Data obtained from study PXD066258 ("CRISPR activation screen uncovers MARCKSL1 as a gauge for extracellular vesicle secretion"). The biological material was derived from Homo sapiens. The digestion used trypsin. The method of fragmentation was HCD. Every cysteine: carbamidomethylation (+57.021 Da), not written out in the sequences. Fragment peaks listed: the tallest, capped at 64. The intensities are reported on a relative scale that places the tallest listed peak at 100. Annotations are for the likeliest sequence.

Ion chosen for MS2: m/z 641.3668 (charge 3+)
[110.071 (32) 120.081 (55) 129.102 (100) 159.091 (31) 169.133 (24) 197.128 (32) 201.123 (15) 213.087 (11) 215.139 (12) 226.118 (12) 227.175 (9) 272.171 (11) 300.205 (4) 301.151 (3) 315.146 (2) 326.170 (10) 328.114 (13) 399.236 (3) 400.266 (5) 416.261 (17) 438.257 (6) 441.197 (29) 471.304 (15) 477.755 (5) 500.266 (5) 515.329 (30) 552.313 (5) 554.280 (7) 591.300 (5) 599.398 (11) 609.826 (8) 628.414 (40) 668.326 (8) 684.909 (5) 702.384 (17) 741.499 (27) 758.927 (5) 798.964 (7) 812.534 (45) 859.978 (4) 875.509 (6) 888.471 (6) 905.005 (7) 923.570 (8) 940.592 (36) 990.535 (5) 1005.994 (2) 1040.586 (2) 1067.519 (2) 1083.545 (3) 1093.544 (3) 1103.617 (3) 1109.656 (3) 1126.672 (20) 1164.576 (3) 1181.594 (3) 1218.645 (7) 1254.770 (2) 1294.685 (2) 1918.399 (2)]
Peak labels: y3 416.261, y4 515.329, y5 628.414, y6 741.499, y7 812.534, y8 940.592, y9 1126.672, y10 1254.770, y11(2+) 684.909, y13(2+) 798.964, b2 197.128, b3 326.170, b4 441.197, b5 554.280, b6 668.326, b10 1181.594, b10(2+) 591.300, b11 1294.685, y3-NH3 399.236, y8-NH3 923.570, b10-NH3 1164.576, a2 169.133, internal LL 227.175, internal WQ 315.146, imm. W 159.091
Leading candidate: [+26.0157]-LGEDLNKWQALLVQIR
Posterior probability: 70%
Neutral mass: 1921.079 Da